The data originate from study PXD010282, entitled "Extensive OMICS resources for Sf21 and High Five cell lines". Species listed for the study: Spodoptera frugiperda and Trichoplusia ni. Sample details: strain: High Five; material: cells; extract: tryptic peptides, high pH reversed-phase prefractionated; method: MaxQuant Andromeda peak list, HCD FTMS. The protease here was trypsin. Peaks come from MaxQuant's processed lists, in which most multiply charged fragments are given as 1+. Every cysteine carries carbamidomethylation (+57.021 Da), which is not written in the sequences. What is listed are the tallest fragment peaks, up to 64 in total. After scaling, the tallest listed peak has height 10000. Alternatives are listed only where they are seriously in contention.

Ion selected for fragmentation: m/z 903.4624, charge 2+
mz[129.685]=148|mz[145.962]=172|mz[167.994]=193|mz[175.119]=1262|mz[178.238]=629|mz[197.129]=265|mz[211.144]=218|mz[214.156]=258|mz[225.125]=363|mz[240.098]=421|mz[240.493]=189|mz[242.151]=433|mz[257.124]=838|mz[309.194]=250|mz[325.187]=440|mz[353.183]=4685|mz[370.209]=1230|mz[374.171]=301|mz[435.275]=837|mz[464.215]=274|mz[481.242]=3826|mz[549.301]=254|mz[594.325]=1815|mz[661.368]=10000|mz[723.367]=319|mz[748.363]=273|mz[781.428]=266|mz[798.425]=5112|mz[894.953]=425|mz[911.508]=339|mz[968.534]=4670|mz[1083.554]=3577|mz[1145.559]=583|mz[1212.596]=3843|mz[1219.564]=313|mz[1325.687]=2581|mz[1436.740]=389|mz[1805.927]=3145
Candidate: [Gln->pyro-Glu]-QLQQLEDGIHPEFLR (secure)
Formula: C81H124N22O25
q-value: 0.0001
Precursor neutral mass: 1804.910 Da
Residues whose order the peaks leave open: Q1-L2, P11-E12, F13-L14
Peak assignments: 175.119 (y1) | 435.275 (y3) | 661.368 (y5) | 798.425 (y6) | 911.508 (y7) | 968.534 (y8) | 1083.554 (y9) | 1212.596 (y10) | 1325.687 (y11) | 225.125 (b2) | 353.183 (b3) | 481.242 (b4) | 594.325 (b5) | 723.367 (b6) | 1145.559 (b10) | 464.215 (b4-NH3) | 197.129 (a2) | 325.187 (a3) | 894.953 (parent-NH3^2) | 1805.927 (parent) | 214.156 (LQ-CO internal) | 242.151 (LQ internal) | 257.124 (QQ internal) | 370.209 (LQQ internal) | 374.171 (PEF internal)